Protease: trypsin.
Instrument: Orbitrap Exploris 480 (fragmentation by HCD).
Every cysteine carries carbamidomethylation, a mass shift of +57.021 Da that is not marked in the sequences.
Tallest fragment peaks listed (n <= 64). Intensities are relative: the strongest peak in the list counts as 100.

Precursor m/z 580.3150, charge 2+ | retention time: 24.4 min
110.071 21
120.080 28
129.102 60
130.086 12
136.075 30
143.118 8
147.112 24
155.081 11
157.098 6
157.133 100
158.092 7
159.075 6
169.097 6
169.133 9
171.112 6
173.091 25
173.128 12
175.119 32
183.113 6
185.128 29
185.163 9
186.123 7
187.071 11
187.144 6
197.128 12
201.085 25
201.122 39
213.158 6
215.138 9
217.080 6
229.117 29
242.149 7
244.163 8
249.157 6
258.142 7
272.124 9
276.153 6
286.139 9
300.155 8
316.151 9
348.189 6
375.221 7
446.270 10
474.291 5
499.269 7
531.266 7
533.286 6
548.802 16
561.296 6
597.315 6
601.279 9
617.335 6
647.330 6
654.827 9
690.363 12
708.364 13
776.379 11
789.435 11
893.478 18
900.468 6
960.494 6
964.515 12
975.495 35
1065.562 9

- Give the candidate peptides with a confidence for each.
  AIGEVTDVVEK
Confidence in the match: near certain, 99%
Alternative assignments: none

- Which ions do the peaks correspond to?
  147.112 = y1, 276.153 = y2, 375.221 = y3, 474.291 = y4, 690.363 = y6, 789.435 = y7, 975.495 = y9, 185.128 = b2, 242.149 = b3, 129.102 = y1-H2O, 130.086 = y1-NH3, 258.142 = y2-H2O, 900.468 = y8-H2O, 157.133 = a2, 286.139 = internal-GEV, 300.155 = internal-IGE, 316.151 = internal-VTD

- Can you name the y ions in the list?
  y1, y2, y3, y4, y6, y7 and y9.

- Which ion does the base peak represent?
  The peak at m/z 157.133 is assigned to a2, which represents the first 2 residues (AI), charge 1+, minus CO.

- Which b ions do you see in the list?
  b2 and b3.

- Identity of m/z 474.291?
  For m/z 474.291, the assignment is y4: the last 4 residues (VVEK), charge 1+.